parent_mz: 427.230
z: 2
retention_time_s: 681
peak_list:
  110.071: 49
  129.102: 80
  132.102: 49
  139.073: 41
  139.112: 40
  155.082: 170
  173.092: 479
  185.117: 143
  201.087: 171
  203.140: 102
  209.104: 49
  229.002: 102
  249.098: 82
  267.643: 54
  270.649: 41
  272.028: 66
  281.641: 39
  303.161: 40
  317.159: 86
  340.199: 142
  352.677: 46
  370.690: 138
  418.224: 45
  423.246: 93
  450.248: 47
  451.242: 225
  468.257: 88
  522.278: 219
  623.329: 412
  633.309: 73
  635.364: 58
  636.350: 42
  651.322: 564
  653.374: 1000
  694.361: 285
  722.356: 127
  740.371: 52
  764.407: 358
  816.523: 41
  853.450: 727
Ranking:
- AEGKQHAL: 99%
Modified residues: none
Monoisotopic mass: 852.4454 Da
Intensity explained: 77%
Cleavages seen: 5 of 7
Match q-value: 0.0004
Order taken from the database: A1-E2, G3-K4
Explained peaks:
132.10	y1
203.14	y2
340.20	y3
468.26	y4
653.37	y6
201.09	b2
651.32	b6
722.36	b7
450.25	y4-H2O
636.35	y6-NH3
764.41	y7-H2O
633.31	b6-H2O
317.16	b6-H2O²⁺
352.68	b7-H2O²⁺
173.09	a2
623.33	a6
694.36	a7
418.22	parent-H2O²⁺
853.45	parent
209.10	internal HA
451.24	internal GKQH
110.07	immonium H

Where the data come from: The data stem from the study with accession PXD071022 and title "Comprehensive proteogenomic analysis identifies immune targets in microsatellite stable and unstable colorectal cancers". This one is from Homo sapiens. Conditions of this sample: material: primary tumor tissue (large intestine); clinical group: colorectal adenocarcinoma; extract: HLA class I peptides (W6/32 immunoprecipitation). Data were acquired on peptides that had not been treated with a protease. Note that the instrument was Orbitrap Ascend.